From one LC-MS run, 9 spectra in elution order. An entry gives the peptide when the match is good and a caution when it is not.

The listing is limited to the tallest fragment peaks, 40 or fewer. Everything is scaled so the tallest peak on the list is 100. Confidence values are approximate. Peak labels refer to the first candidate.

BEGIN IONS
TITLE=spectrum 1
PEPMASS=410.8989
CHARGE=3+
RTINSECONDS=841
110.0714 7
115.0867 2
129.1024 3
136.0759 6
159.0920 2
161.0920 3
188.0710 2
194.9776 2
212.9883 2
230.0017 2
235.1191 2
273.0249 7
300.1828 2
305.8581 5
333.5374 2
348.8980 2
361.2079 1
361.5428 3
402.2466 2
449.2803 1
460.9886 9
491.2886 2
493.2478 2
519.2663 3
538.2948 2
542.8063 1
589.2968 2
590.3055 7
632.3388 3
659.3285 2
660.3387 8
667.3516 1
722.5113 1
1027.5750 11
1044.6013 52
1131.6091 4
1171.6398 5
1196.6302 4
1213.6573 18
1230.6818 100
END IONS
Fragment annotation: none
Peptide call: no confident match

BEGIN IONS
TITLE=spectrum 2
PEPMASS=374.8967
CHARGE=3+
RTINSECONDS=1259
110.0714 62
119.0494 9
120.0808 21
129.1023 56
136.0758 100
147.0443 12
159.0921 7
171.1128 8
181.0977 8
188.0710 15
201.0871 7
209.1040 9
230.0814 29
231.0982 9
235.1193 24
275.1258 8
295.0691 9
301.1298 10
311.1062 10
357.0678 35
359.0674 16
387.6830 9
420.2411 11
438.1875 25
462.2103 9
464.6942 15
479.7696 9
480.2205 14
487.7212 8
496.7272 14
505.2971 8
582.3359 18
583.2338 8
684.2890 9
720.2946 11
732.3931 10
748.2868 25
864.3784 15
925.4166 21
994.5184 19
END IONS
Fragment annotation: 110.0714 imm H, 732.3931 b(6)-H2O
Peptide call: HRAQKELKL [very low]

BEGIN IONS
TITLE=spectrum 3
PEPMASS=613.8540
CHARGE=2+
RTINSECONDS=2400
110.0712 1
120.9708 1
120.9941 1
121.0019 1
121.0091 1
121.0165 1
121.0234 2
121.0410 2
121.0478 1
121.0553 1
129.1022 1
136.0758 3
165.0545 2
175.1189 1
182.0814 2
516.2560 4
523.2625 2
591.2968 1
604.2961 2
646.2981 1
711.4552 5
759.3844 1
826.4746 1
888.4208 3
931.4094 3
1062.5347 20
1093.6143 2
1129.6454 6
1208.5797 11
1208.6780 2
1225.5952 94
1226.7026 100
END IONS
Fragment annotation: none
Peptide call: unknown

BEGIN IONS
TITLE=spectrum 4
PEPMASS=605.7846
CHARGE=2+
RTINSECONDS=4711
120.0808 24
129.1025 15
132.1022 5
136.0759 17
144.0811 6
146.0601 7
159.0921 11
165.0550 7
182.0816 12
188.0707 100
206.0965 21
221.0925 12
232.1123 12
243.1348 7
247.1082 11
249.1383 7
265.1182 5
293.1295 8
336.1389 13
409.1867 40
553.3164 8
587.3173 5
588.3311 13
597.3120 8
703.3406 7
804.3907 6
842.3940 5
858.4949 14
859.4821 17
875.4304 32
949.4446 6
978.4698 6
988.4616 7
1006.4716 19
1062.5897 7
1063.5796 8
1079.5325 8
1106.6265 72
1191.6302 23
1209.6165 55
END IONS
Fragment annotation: 875.4304 b(8), 1006.4716 b(9), 336.1389 y(2), 159.0921 imm W, 1079.5325 y(9), 988.4616 b(9)-H2O, 703.3406 b(6), 978.4698 y(8), 804.3907 b(7)
Peptide call: MTNKLDTAMW [very high]

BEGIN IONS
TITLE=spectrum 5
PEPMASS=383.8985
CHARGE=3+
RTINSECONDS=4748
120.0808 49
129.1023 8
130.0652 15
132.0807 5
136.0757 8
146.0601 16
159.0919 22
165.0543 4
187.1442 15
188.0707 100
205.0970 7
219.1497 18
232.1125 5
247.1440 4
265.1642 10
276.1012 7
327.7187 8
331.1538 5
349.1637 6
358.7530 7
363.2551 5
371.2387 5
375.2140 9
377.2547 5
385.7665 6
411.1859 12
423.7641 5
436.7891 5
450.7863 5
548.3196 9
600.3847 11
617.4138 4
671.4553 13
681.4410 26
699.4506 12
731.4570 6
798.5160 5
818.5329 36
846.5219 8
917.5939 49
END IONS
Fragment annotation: 120.0808 imm F, 681.4410 b(6)-H2O, 159.0919 imm W, 187.1442 a(2), 671.4553 a(6), 699.4506 b(6), 600.3847 b(5), 846.5219 b(7), 205.0970 y(1), 423.7641 b(7)²⁺, 371.2387 b(3)
Peptide call: TIRTKVFVW [high]

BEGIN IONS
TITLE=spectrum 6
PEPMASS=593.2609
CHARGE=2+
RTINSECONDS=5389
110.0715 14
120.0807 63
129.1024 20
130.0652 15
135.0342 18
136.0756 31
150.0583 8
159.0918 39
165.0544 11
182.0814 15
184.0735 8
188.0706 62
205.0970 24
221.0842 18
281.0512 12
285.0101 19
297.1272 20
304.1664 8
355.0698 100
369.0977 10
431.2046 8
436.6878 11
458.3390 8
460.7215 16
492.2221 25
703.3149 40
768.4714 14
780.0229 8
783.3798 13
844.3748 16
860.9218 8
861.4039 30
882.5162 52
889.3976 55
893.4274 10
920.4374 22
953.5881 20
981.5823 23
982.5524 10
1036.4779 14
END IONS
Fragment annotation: 120.0807 imm F, 889.3976 b(7), 703.3149 b(6), 159.0918 imm W, 136.0756 imm Y, 861.4039 a(7), 492.2221 b(4), 297.1272 y(2), 1036.4779 b(8), 436.6878 b(7)-NH3²⁺, 150.0583 y(1)
Peptide call: YRGDPNWFM [high]

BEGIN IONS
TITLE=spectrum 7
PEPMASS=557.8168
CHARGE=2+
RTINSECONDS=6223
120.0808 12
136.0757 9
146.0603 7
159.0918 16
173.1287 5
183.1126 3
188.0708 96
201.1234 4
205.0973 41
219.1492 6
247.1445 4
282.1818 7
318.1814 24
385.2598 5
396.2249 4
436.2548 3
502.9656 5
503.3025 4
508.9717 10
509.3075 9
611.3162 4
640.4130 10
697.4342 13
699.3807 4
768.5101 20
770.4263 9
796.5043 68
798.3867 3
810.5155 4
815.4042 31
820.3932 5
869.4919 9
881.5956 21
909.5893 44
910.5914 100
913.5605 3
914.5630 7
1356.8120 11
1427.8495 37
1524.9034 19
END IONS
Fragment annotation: none
Peptide call: unassigned
Part of the spectrum fits: VTARLVGVLW (2+, m/z 557.34): 201.1234 b(2), 205.0973 y(1), 318.1814 y(2), 640.4130 b(6), 697.4342 b(7), 796.5043 b(8), 909.5893 b(9), 913.5605 y(8)

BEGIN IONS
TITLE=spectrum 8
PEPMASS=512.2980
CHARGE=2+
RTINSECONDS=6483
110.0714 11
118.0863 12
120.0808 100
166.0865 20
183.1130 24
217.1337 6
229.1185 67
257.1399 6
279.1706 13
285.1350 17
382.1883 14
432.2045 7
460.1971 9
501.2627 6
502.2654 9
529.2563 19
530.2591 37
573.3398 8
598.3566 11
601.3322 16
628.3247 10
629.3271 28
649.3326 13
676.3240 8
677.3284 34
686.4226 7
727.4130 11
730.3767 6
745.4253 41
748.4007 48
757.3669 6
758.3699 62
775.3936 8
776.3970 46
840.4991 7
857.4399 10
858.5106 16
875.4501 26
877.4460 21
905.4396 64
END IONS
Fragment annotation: 120.0808 imm F, 745.4253 b(7), 166.0865 y(1), 858.5106 b(8), 279.1706 y(2), 727.4130 b(7)-H2O, 598.3566 b(6), 840.4991 b(8)-H2O
Peptide call: ATKPSLFLF [moderate]

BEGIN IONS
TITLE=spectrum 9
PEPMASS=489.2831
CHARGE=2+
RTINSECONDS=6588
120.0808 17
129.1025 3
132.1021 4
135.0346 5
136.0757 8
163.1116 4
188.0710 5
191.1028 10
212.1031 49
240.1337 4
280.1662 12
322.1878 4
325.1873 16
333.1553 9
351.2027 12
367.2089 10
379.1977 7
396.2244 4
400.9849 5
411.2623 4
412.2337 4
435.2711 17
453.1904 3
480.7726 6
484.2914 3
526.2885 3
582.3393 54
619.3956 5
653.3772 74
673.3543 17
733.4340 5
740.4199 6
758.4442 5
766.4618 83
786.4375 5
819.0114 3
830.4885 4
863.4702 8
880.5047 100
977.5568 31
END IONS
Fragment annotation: 880.5047 y(7), 766.4618 y(6), 653.3772 y(5), 582.3393 y(4), 212.1031 b(2), 977.5568 precursor, 435.2711 y(3), 120.0808 imm F, 325.1873 b(3), 863.4702 y(7)-NH3, 379.1977 b(4)-NH3, 480.7726 precursor-NH3²⁺, 322.1878 y(2), 396.2244 b(4)
Peptide call: PNLAFLRF [very high]

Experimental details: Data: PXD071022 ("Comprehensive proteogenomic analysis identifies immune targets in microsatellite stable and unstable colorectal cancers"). Source organism: Homo sapiens. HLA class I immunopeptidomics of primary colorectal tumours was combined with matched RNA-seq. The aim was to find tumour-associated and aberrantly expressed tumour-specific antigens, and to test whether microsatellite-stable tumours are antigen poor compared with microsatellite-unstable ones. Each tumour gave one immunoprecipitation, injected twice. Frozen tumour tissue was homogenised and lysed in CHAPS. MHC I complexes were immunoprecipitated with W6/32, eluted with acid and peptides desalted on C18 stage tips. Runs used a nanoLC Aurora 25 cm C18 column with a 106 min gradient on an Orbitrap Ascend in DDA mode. Recorded for this sample: material: primary tumor tissue (colon); clinical group: colorectal adenocarcinoma; extract: HLA class I peptides (W6/32 immunoprecipitation). Enzyme: none (no digestion step). Acquired on Orbitrap Ascend.